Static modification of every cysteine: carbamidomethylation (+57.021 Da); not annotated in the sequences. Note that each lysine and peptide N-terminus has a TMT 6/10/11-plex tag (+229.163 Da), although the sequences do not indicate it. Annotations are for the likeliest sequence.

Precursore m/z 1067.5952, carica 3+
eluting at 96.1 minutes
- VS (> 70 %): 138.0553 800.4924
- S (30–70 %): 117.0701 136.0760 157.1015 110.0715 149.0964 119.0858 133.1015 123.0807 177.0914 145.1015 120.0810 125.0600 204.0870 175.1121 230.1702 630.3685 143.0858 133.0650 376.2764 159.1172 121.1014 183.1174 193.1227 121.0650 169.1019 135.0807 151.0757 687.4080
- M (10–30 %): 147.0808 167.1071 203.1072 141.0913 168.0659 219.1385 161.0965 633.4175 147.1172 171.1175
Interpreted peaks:
120.08	immonium F
136.08	immonium Y
230.17	cleaved tag
376.28	y1
687.41	b4
800.49	b5
First choice: NIMVIPDLYLNAGGVTVSYFEWLK
Confidence: tentative, 60%
Also possible: other (tentative, 40%)
Neutral mass: 3199.764 Da

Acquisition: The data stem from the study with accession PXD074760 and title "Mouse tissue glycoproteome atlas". Source organism: Mus musculus. RIPA lysis, acetone precipitation, reduction/alkylation, trypsin digestion, TMT11plex labelling per tissue (5 male, 5 female, pooled reference), ZIC-HILIC glycopeptide enrichment; nanoLC on Aurora column, Orbitrap Exploris 240, positive DDA, stepped HCD for glycopeptides. The digestion used trypsin. Spectra from Orbitrap Exploris 240, fragmentation method HCD.